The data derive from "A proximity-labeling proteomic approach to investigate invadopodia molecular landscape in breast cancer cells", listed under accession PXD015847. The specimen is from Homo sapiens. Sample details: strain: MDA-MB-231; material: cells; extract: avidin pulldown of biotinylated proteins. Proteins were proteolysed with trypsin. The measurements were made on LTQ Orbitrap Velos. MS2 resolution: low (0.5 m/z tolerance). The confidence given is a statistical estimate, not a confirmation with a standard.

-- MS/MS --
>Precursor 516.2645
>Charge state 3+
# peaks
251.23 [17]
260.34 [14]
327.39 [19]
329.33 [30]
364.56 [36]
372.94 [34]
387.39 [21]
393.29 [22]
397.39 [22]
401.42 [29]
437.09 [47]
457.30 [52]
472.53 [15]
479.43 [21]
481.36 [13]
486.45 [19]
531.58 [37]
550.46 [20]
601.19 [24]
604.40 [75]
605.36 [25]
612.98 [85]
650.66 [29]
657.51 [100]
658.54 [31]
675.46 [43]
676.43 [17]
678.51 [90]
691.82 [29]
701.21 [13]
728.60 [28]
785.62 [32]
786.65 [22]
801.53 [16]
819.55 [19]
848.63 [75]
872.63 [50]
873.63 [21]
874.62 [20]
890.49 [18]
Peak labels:
260.34  y2 +IK
397.39  y3 +H
657.51  y5 +FL
728.60  y6 +A
785.62  y7 +G
393.29  y7^2
872.63  y8 +S
437.09  y8^2
472.53  y9^2 +A
457.30  b3 +[+27.9949]-HYQ
604.40  b4 +F
675.46  b5 +A
819.55  b7 +SG
890.49  b8 +A
701.21  b12^2
372.94  b6-H2O^2
329.33  b2 or y5^2
364.56  y10^3 or y6^2
691.82  y12^2 or b12-H2O^2
605.36  b4 isotope
658.54  y5 isotope
676.43  b5 isotope
873.63  y8 isotope
Sequence: [+27.9949]-HYQFASGAFLHIK (confidence 0.90)
Error: -0.8 ppm
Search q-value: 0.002
Protein: Programmed cell death 6-interacting protein (PDCD6IP, Q8WUM4)
Position in protein: 152-164
Taxon: Homo sapiens
Order not shown by the fragments: H1-Q3, F9-L10